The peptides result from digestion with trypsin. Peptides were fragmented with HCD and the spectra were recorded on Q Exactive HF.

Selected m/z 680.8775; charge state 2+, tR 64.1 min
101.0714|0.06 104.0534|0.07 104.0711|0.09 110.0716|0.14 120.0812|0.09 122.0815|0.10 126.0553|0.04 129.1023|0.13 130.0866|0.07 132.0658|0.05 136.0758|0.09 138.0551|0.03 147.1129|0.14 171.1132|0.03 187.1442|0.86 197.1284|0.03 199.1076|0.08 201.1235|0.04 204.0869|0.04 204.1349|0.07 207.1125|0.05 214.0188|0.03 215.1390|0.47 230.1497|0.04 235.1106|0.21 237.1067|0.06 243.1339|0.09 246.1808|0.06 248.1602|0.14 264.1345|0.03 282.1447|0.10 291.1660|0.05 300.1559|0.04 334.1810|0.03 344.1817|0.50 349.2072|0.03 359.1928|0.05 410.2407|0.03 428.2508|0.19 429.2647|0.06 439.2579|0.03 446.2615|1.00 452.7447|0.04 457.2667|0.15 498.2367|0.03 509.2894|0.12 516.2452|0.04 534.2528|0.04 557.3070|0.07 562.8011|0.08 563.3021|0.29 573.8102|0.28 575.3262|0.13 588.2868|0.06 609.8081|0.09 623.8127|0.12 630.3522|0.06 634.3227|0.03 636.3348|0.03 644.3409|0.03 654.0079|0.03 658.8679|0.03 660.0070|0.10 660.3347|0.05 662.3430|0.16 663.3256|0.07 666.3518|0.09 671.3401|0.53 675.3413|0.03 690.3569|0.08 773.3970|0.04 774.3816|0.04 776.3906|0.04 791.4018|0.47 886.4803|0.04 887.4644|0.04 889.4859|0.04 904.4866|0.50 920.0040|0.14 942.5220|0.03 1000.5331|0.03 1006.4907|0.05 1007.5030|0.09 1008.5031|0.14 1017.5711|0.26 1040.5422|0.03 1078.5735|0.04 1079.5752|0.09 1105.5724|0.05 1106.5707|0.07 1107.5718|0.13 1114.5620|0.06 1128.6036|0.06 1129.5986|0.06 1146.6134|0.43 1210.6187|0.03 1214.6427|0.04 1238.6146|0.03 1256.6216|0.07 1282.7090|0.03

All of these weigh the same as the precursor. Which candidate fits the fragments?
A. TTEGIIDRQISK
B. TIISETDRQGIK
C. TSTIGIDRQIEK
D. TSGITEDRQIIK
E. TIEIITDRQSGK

E, which is TIEIITDRQSGK.

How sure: confident
Fragment annotation:
- 101.0714: immonium Q
- 129.1023: y(1)-H2O
- 130.0866: y(1)-NH3
- 147.1129: y(1)
- 187.1442: a(2)
- 197.1284: b(2)-H2O
- 204.1349: y(2)
- 215.1390: b(2)
- 243.1339: int. IE
- 291.1660: y(3)
- 344.1817: b(3)
- 439.2579: b(4)-H2O
- 452.7447: y(8)++
- 457.2667: b(4)
- 509.2894: y(9)++
- 573.8102: y(10)++
- 575.3262: y(5)
- 630.3522: y(11)++
- 690.3569: y(6)
- 773.3970: y(7)-H2O
- 774.3816: y(7)-NH3
- 791.4018: y(7)
- 886.4803: y(8)-H2O
- 887.4644: y(8)-NH3
- 904.4866: y(8)
- 942.5220: b(8)
- 1017.5711: y(9)
- 1128.6036: y(10)-H2O
- 1129.5986: y(10)-H2O isotope
- 1146.6134: y(10)
- 1214.6427: b(11)